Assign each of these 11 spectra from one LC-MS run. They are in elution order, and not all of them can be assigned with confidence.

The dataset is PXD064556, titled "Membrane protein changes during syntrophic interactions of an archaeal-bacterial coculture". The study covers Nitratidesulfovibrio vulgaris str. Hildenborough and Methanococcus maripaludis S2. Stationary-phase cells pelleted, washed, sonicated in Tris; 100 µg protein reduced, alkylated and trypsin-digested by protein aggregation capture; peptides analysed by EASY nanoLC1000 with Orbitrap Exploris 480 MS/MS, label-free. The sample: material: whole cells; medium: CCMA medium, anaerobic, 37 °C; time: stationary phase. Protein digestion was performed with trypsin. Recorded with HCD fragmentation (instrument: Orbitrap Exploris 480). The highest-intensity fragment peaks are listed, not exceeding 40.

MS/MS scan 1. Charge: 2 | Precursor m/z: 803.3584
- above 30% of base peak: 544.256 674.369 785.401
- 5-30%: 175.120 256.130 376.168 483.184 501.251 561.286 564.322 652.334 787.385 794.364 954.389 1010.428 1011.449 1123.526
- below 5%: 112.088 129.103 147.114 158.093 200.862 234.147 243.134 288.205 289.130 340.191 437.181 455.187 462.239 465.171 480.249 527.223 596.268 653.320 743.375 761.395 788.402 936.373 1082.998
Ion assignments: 147.11 [y1], 234.15 [y2], 652.33 [y6], 1010.43 [y10], 1123.53 [y11], 483.18 [b4], 596.27 [b5], 954.39 [b9], 129.10 [y1-H2O], 465.17 [b4-H2O], 936.37 [b9-H2O], 455.19 [a4], 794.36 [parent-H2O++]
Best match: ETDHLGGEDPYSASK
Confidence in the match: 90%
Alternatives: none
Mods: none
Precursor mass error: +4.2 ppm
Bond coverage: 5 of 14
Residues the ladder does not order: E1-H4, G6-D9, P10-A13

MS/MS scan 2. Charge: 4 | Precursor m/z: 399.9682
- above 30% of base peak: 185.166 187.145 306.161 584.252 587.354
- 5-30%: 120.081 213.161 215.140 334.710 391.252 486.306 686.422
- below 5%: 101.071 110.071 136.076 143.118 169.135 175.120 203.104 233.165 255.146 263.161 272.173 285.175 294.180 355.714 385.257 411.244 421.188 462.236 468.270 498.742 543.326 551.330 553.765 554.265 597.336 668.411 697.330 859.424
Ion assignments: 175.12 [y1], 411.24 [y3], 468.27 [y4], 859.42 [y8], 498.74 [y9++], 462.24 [y12+++], 213.16 [b2], 554.27 [y10-NH3++], 185.17 [a2], 101.07 [Q immonium], 110.07 [H immonium], 120.08 [F immonium], 136.08 [Y immonium]
Best match: LVFIQHGGNYGHVR
Confidence in the match: 90%
Alternatives: none
Mods: none
Precursor mass error: +7.3 ppm
Bond coverage: 6 of 13
Residues the ladder does not order: L1-V2, F3-Q5, G7-Y10, H12-V13
Probable co-eluting peptide: LVTTLPR (2+, m/z 400.26): 272.17 [y2], 385.26 [y3], 486.31 [y4], 587.35 [y5], 686.42 [y6]

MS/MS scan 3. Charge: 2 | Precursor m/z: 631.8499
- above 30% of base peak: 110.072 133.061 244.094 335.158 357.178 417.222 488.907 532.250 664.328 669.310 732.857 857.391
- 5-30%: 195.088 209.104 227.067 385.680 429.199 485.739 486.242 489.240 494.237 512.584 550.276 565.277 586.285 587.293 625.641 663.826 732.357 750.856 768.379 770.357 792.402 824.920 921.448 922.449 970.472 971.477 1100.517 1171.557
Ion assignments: 209.10 [b2], 110.07 [H immonium]
Best match: AHALVSSDPLPR
Confidence in the match: 45%
Alternatives: other (55%)
Probable co-eluting peptide: DQLAHGVAELSTHDNQR (3+, m/z 630.98): 244.09 [b2], 357.18 [b3], 417.22 [y3], 532.25 [y4], 669.31 [y5], 770.36 [y6], 792.40 [b8], 857.39 [y7], 921.45 [b9], 970.47 [y8]

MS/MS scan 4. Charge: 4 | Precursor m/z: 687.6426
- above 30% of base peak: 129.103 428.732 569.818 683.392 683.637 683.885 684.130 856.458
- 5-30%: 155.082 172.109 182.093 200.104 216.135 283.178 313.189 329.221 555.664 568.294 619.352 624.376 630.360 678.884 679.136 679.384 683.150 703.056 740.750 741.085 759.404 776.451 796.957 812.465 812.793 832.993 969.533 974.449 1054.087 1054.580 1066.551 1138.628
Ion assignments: 630.36 [y6], 759.40 [y7], 856.46 [y8], 428.73 [y8++], 1138.63 [y11], 569.82 [y11++], 619.35 [y12++], 776.45 [y15++], 832.99 [y16++], 555.66 [y16+++], 1054.09 [y20++], 703.06 [y20+++], 740.75 [y21+++], 812.47 [y23+++], 200.10 [b2], 313.19 [b3], 182.09 [b2-H2O], 624.38 [b6-NH3], 1066.55 [b10-NH3], 796.96 [b15-NH3++], 172.11 [a2], 155.08 [internal PG], 216.14 [internal SK], 283.18 [internal PGK], 329.22 [internal ISK], 741.09 [y21+++ isotope], 812.79 [y23+++ isotope], 1054.58 [y20++ isotope]
Best match: QAISKLPDTELSVKVPGKPEGEVVAR
Confidence in the match: 90%
Alternatives: none
Mods: none
Precursor mass error: +6.7 ppm
Bond coverage: 11 of 25
Residues the ladder does not order: Q1-A2, S4-K5, P7-E10, S12-K14, P16-K18, G21-R26

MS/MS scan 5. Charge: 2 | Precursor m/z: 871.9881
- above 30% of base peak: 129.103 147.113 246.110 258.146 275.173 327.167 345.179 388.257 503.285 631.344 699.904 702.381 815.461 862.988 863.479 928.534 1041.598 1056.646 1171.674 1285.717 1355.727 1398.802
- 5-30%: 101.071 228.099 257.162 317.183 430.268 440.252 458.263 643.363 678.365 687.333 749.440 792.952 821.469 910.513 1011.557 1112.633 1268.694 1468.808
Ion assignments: 147.11 [y1], 275.17 [y2], 388.26 [y3], 503.29 [y4], 631.34 [y5], 702.38 [y6], 815.46 [y7], 1056.65 [y9], 1171.67 [y10], 1285.72 [y11], 643.36 [y11++], 1398.80 [y12], 699.90 [y12++], 749.44 [y13++], 792.95 [y14++], 821.47 [y15++], 246.11 [b3], 345.18 [b4], 458.26 [b5], 687.33 [b7], 1041.60 [b10], 1112.63 [b11], 1355.73 [b13], 678.37 [b13++], 1468.81 [b14], 129.10 [y1-H2O], 257.16 [y2-H2O], 258.15 [y2-NH3], 1268.69 [y11-NH3], 228.10 [b3-H2O], 327.17 [b4-H2O], 440.25 [b5-H2O], 317.18 [a4], 430.27 [a5], 862.99 [parent-H2O++], 863.48 [parent-NH3++], 101.07 [Q immonium]
Best match: TGSVLNDKLLAQDLQK
Confidence in the match: 99%
Alternatives: none
Mods: none
Precursor mass error: +2.4 ppm
Bond coverage: 14 of 15
Residues the ladder does not order: K8-L9

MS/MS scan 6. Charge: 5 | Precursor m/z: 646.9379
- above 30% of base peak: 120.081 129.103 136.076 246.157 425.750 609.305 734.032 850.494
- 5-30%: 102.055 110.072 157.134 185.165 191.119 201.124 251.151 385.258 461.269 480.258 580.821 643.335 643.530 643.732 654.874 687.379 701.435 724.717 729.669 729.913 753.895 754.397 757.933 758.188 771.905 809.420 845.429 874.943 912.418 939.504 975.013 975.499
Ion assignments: 385.26 [y3], 701.44 [y6], 687.38 [y12++], 609.31 [b5], 912.42 [b8], 191.12 [a2], 643.34 [parent-H2O^5], 643.53 [parent-NH3^5], 102.06 [E immonium], 120.08 [F immonium], 643.73 [parent-NH3^5 isotope]
Best match: FADKFTSDFEENKKAVEEVAMISTKPLR
Confidence in the match: 60%
Alternatives: other (40%)

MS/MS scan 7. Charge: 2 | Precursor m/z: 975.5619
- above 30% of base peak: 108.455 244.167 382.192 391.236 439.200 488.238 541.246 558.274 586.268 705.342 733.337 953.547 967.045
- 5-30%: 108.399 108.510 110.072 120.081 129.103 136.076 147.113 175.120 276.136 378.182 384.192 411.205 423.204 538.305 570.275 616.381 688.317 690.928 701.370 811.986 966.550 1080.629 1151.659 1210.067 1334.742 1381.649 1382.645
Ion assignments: 175.12 [y1], 616.38 [y5], 690.93 [y12++], 811.99 [y14++], 570.28 [b5], 1334.74 [b12], 1080.63 [y9-NH3], 1151.66 [y10-NH3], 966.55 [parent-H2O++], 967.05 [parent-NH3++]
Best match: TPEIEIVAPIRDLNLTR
Confidence in the match: 90%
Alternatives: none
Mods: none
Precursor mass error: +7.5 ppm
Bond coverage: 4 of 16
Residues the ladder does not order: T1-E3, I4-E5, I6-D12, L13-T16

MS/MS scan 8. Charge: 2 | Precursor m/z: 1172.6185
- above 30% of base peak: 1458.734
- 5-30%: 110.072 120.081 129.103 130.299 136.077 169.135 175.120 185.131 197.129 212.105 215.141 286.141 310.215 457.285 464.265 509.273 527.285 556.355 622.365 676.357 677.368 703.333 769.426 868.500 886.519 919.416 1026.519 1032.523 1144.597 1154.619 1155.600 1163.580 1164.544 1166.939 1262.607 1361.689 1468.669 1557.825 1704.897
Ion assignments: 175.12 [y1], 464.27 [y4], 676.36 [y6], 1032.52 [y9], 1262.61 [y11], 1361.69 [y12], 1458.73 [y13], 1557.83 [y14], 1704.90 [y15], 527.29 [b6], 886.52 [b9], 212.11 [b3-H2O], 509.27 [b6-H2O], 622.37 [b7-H2O], 769.43 [b8-H2O], 868.50 [b9-H2O], 169.14 [internal PV-CO], 197.13 [internal PV], 310.22 [internal PVI], 457.29 [internal PVIF], 556.36 [internal PVIFV], 120.08 [F immonium]
Best match: ATGTPVIFVPVTENEIPDAFAR
Confidence in the match: 90%
Alternatives: none
Mods: none
Precursor mass error: +4.9 ppm
Bond coverage: 10 of 21
Residues the ladder does not order: A1-V6, T12-E13, N14-I16, P17-D18, A19-A21

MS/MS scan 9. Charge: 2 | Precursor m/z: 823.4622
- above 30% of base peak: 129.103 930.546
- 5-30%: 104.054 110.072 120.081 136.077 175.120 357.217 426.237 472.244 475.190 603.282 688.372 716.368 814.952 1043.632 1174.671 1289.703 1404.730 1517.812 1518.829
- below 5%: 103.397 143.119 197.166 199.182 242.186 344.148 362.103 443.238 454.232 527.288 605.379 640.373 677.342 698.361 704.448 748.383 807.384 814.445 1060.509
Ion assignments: 175.12 [y1], 605.38 [y5], 704.45 [y6], 930.55 [y8], 1043.63 [y9], 1174.67 [y10], 1289.70 [y11], 1404.73 [y12], 1517.81 [y13], 242.19 [b2], 357.22 [b3], 472.24 [b4], 603.28 [b5], 716.37 [b6], 454.23 [b4-H2O], 698.36 [b6-H2O], 688.37 [a6], 814.45 [parent-H2O++], 814.95 [parent-NH3++], 344.15 [internal LDD], 362.10 [internal DDM], 475.19 [internal LDDM], 104.05 [M immonium], 120.08 [F immonium]
Best match: KLDDMLPEVFALVR
Confidence in the match: 99%
Alternatives: none
Mods: none
Precursor mass error: +11.5 ppm
Bond coverage: 9 of 13
Residues the ladder does not order: P7-E8, F10-V13

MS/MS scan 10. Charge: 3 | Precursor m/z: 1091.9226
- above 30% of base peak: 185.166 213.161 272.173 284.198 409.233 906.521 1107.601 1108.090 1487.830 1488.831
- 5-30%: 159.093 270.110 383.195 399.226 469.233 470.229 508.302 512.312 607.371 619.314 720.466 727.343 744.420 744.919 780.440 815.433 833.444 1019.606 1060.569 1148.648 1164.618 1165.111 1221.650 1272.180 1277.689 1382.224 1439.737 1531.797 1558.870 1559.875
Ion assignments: 272.17 [y2], 409.23 [y3], 508.30 [y4], 607.37 [y5], 906.52 [y8], 1019.61 [y9], 1148.65 [y10], 1277.69 [y11], 1487.83 [y13], 744.42 [y13++], 1558.87 [y14], 1164.62 [y21++], 213.16 [b2], 284.20 [b3], 512.31 [b5], 833.44 [b8], 1060.57 [b10], 815.43 [b8-H2O], 185.17 [a2], 270.11 [internal PGD], 383.20 [internal PGDI], 399.23 [internal VALD], 469.23 [internal PIEE], 470.23 [internal PGDIS], 159.09 [W immonium], 744.92 [y13++ isotope], 1165.11 [y21++ isotope], 1488.83 [y13 isotope], 1559.88 [y14 isotope]
Best match: IVALDGYTLNPGDISWAPIEELGELVVHPR
Confidence in the match: 99%
Alternatives: none
Mods: none
Precursor mass error: +11.6 ppm
Bond coverage: 16 of 29
Residues the ladder does not order: I1-V2, L4-D5, G6-T8, P11-W16, P18-I19, G23-L25, P29-R30

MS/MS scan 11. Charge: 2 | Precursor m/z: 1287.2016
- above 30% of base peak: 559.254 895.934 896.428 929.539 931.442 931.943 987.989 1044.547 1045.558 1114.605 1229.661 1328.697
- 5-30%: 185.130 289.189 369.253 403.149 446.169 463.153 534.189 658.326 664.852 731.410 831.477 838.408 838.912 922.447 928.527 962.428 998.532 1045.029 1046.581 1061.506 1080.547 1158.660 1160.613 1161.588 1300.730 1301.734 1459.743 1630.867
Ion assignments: 1114.61 [b11], 1328.70 [b13], 664.85 [b13++], 1459.74 [b14], 838.41 [b16++], 895.93 [b17++], 931.44 [b18++], 987.99 [b19++], 922.45 [b18-H2O++], 369.25 [internal LAAL], 403.15 [internal DTDA], 463.15 [internal MDTD], 838.91 [b16++ isotope], 896.43 [b17++ isotope], 931.94 [b18++ isotope]
Best match: NALAALADRFADVMDTDAIIALAIV
Confidence in the match: 90%
Alternatives: none
Mods: none
Precursor mass error: +12.3 ppm
Bond coverage: 7 of 24
Residues the ladder does not order: N1-A11, D12-V13, D15-T16, I20-V25